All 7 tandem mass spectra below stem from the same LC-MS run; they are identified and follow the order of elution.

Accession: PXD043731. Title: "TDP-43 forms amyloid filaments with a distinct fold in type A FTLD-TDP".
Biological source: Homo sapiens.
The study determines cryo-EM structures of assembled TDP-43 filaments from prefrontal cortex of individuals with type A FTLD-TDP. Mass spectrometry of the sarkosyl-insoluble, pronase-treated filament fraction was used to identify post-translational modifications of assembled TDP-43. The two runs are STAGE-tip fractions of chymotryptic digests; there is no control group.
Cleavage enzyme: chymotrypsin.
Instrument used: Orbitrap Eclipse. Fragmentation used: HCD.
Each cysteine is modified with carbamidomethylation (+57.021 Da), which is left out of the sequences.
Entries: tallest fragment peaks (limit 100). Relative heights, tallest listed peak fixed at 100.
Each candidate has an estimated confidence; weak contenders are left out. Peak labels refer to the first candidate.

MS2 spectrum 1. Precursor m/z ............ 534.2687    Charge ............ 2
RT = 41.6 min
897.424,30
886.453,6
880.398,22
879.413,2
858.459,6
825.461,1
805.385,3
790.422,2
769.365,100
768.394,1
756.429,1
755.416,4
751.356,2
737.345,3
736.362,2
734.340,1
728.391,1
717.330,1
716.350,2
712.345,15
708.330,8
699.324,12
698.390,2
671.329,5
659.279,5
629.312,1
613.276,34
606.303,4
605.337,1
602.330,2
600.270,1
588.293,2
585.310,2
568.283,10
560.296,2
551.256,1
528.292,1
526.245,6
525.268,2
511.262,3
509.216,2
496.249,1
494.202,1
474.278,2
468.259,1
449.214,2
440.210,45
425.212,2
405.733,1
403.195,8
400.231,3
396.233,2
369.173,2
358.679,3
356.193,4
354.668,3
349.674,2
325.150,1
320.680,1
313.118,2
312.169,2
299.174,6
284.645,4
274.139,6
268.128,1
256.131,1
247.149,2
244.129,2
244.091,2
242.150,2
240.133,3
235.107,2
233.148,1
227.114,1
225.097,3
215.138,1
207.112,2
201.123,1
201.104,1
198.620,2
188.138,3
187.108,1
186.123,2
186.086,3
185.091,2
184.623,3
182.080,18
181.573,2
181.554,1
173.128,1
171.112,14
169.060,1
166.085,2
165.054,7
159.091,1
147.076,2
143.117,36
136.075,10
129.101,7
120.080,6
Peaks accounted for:
y1 +Y: 182.080
y2 +M: 313.118
y4 +RG: 526.245
y5 +S: 613.276
y6 +V: 712.345
y7 +G: 769.365
y8 +Q: 897.424
y8 2+: 449.214
b2 +GL: 171.112
b3 +Q: 299.174
b4 +G: 356.193
b7 +VSR: 698.390
b8 +G: 755.416
b9 +M: 886.453
y4-NH3: 509.216
y7-H2O: 751.356
y8-H2O: 879.413
y8-NH3: 880.398
y8-H2O 2+: 440.210
a2: 143.117
a9: 858.459
parent-H2O 2+: 525.268
internal QG: 186.086
internal VS: 187.108
internal LQ: 242.150
internal GVS: 244.129
internal GVSR: 400.231
imm(Y): 136.075
Leading candidate: GLQGVSRGMY, probability 99%
Backbone bonds with an ion: 8 of 9
Neutral mass: 1066.523 Da

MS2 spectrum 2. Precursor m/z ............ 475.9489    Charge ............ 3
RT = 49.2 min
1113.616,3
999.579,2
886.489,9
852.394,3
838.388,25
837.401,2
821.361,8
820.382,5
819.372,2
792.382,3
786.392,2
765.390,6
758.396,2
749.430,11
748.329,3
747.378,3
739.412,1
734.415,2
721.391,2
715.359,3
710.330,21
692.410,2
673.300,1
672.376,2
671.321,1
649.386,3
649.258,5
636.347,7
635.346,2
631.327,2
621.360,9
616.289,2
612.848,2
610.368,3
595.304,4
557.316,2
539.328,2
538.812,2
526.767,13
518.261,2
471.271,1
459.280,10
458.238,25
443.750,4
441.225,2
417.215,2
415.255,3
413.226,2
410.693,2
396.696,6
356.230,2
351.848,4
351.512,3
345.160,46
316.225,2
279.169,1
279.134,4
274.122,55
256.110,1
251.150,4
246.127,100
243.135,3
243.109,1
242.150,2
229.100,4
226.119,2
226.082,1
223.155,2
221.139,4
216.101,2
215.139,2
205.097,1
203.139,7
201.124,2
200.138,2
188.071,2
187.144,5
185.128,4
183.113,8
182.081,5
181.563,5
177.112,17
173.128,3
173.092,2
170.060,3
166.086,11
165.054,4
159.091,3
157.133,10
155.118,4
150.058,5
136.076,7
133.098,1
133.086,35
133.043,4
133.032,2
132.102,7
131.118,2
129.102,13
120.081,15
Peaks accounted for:
y1 +F: 166.086
y2 +L: 279.169
y6: 692.410
y7 +G: 749.430
y8 +H: 886.489
y8 2+: 443.750
y9 +I: 999.579
y10 +N: 1113.616
y10 2+: 557.316
y11 2+ +K: 621.360
b2 +AI: 185.128
y11-NH3 2+: 612.848
a2: 157.133
imm(F): 120.081
Leading candidate: AIKNIHGVRTGLF, probability 90%
Backbone bonds with an ion: 8 of 12
Neutral mass: 1424.825 Da

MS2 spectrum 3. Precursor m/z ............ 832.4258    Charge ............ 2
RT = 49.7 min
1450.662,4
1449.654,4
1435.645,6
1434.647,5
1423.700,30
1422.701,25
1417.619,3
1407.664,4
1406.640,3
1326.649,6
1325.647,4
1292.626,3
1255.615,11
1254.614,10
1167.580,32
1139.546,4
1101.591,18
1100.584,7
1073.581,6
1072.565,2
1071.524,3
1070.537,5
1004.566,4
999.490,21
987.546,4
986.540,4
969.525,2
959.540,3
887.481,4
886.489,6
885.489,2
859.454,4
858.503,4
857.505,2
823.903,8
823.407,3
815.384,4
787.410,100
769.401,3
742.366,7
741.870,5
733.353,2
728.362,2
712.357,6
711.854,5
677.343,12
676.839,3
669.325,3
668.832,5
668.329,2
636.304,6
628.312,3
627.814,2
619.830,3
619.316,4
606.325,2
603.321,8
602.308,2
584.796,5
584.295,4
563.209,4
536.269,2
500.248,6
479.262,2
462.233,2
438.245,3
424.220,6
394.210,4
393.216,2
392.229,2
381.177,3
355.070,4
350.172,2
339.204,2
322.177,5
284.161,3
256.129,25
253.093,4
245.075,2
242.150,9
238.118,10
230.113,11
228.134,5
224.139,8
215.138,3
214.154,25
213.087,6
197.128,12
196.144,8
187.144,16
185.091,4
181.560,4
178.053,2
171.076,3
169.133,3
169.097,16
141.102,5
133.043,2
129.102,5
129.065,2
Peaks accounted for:
y3 +PAY: 350.172
y5 +PR: 603.321
y7 +PS: 787.410
y9 +PD: 999.490
y9 2+: 500.248
y10 +A: 1070.537
y11 +P: 1167.580
y11 2+: 584.295
y12 +S: 1254.614
y12 2+: 627.814
y13 +A: 1325.647
y14 +P: 1422.701
y14 2+: 711.854
b2 +QL: 242.150
b3 +P: 339.204
y7-H2O: 769.401
b2-H2O: 224.139
b3-NH3: 322.177
b4-H2O: 392.229
b4-NH3: 393.216
b5-H2O: 479.262
a2: 214.154
internal PA-CO: 141.102
internal PA: 169.097
internal SP: 185.091
internal PD: 213.087
internal PAS-H2O: 238.118
internal PAS: 256.129
internal PAPD: 381.177
internal PASPA: 424.220
internal PSPR: 438.245
y11 2+ M+1: 584.796
y12 2+ M+1: 628.312
y14 2+ M+1: 712.357
y12 M+1: 1255.615
y13 M+1: 1326.649
y14 M+1: 1423.700
Leading candidate: QLPASPAPDPSPRPAY, probability 99%
Backbone bonds with an ion: 9 of 15
Neutral mass: 1662.837 Da

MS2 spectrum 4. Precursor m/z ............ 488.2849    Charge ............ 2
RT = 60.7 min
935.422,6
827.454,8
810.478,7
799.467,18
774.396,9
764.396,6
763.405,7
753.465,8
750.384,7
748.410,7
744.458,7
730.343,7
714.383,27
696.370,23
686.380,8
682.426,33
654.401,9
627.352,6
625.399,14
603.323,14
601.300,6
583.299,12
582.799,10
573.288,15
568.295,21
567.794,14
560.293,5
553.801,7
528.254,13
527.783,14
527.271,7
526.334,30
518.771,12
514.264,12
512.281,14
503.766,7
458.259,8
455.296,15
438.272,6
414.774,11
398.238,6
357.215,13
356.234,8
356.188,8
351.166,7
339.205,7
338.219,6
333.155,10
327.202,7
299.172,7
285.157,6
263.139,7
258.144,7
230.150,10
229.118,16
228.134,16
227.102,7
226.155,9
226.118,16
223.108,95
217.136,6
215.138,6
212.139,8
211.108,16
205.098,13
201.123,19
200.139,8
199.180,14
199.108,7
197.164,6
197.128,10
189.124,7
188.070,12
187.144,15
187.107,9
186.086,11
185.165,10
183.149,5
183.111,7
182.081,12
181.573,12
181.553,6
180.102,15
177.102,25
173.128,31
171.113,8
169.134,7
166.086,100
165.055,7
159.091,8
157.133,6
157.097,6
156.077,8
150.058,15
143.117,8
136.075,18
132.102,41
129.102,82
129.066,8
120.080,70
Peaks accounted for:
y1 +F: 166.086
y2 +G: 223.108
y4 +GA: 351.166
b3 +KNI: 356.234
b4 +V: 455.296
b5 +A: 526.334
b6 +V: 625.399
b7 +G: 682.426
b8 +A: 753.465
b9 +G: 810.478
y2-H2O: 205.098
y4-H2O: 333.155
b2-NH3: 226.118
b3-H2O: 338.219
b3-NH3: 339.205
b4-NH3: 438.272
internal GAG: 186.086
internal AVG: 228.134
internal VGAG: 285.157
internal AVGA: 299.172
internal NIV: 327.202
internal NIVA: 398.238
imm(F): 120.080
Leading candidate: KNIVAVGAGF, probability 99%
Backbone bonds with an ion: 7 of 9
Neutral mass: 974.555 Da

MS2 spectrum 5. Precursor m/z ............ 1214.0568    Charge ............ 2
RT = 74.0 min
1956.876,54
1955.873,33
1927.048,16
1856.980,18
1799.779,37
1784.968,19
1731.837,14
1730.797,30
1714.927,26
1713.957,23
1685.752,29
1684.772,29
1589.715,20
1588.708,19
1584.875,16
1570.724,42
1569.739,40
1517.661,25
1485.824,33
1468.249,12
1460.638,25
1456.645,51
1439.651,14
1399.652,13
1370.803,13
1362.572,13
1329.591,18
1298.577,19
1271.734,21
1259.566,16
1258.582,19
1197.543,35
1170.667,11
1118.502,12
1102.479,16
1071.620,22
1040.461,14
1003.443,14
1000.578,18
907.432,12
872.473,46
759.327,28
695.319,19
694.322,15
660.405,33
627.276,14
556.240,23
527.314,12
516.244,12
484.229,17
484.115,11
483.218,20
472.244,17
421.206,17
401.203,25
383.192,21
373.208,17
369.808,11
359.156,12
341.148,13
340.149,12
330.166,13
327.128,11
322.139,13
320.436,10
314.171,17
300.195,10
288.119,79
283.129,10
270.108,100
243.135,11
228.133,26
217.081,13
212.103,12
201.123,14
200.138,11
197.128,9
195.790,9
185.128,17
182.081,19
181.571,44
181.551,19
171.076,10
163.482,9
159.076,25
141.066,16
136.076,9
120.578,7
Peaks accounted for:
y1 +Y: 182.081
y2 +T: 283.129
y3 +G: 340.149
y11: 1197.543
y12 +T: 1298.577
y14 +GT: 1456.645
y15 +L: 1569.739
y16 +D: 1684.772
y17 +D: 1799.779
y19 +GV: 1955.873
b2 +AS: 159.076
b3 +E: 288.119
b4 +I: 401.203
b5 +A: 472.244
y3-H2O: 322.139
y4-H2O: 421.206
b2-H2O: 141.066
b3-H2O: 270.108
b4-H2O: 383.192
a4: 373.208
internal AGV: 228.133
internal EIA: 314.171
internal SEI: 330.166
imm(Y): 136.076
y19 M+1: 1956.876
Leading candidate: ASEIAGVDDLGTTGRGNDMQVGTY, probability 99%
Backbone bonds with an ion: 13 of 23
Neutral mass: 2426.099 Da

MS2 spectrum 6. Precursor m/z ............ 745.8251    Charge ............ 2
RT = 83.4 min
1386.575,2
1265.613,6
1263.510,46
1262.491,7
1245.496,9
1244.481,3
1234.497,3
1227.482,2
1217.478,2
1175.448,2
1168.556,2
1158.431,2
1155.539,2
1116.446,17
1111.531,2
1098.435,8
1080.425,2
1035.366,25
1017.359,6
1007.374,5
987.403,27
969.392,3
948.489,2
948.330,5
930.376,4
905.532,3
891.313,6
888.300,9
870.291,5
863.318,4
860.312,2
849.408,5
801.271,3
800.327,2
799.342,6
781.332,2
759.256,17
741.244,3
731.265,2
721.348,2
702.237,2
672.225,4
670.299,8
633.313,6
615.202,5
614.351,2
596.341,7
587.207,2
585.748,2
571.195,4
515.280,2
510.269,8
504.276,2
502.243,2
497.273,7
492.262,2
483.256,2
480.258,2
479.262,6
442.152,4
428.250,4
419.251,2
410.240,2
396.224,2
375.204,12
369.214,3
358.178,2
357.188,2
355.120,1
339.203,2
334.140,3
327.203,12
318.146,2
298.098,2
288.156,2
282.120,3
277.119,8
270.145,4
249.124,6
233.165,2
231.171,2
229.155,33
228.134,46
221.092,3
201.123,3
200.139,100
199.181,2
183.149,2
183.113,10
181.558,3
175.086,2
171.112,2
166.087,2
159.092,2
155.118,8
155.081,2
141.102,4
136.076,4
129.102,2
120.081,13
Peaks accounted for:
y2 +PL: 229.155
y5 +HGS: 510.269
y6 +C: 670.299
y7 +E: 799.342
y8 +M: 930.376
y9 +G: 987.403
y10 +E: 1116.446
y11 +F: 1263.510
b2 +NI: 228.134
b3 +F: 375.204
b11: 1262.491
y5-H2O: 492.262
y7-H2O: 781.332
y9-H2O: 969.392
y10-H2O: 1098.435
y11-H2O: 1245.496
b3-H2O: 357.188
b3-NH3: 358.178
b10-NH3: 1158.431
b11-H2O: 1244.481
a2: 200.139
a11: 1234.497
internal FE-CO: 249.124
internal FE: 277.119
internal HGS: 282.120
internal CH: 298.098
internal FEG: 334.140
internal CHG: 355.120
internal CHGS: 442.152
imm(F): 120.081
Leading candidate: NIFEGMECHGSPL, probability 99%
Backbone bonds with an ion: 8 of 12
Neutral mass: 1489.636 Da

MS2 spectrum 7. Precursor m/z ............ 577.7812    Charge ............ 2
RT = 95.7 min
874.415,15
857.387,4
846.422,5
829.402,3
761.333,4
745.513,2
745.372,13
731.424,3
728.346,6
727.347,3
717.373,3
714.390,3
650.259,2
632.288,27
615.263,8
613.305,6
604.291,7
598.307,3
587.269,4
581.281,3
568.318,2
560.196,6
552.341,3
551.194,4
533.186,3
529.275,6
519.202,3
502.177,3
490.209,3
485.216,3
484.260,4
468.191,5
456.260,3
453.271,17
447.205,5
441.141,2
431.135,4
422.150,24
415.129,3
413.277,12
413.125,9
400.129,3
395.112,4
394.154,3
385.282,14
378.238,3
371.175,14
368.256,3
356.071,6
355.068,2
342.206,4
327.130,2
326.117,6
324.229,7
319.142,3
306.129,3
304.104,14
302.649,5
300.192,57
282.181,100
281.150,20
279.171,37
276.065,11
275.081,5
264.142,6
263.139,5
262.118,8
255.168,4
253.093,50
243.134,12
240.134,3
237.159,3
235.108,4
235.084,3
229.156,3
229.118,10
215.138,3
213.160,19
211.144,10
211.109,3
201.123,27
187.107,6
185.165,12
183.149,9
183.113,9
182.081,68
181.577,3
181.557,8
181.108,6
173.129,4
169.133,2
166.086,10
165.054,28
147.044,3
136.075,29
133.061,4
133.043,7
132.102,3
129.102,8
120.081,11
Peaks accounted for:
y1 +Y: 182.081
y2 +V: 281.150
b2 +FN: 262.118
b3 +C: 422.150
b4 +P: 519.202
b5 +I: 632.288
b6 +I: 745.372
b7 +E: 874.415
y2-H2O: 263.139
b4-NH3: 502.177
b5-NH3: 615.263
b6-NH3: 728.346
b7-NH3: 857.387
a3: 394.154
a5: 604.291
a6: 717.373
a7: 846.422
internal PII: 324.229
internal CPI: 371.175
internal PIIE: 453.271
internal CPII: 484.260
internal NCPI: 485.216
internal PIIEV: 552.341
imm(F): 120.081
imm(C(cam)): 133.043
imm(Y): 136.075
Leading candidate: FNCPIIEVY, probability 99%
Backbone bonds with an ion: 7 of 8
Neutral mass: 1153.548 Da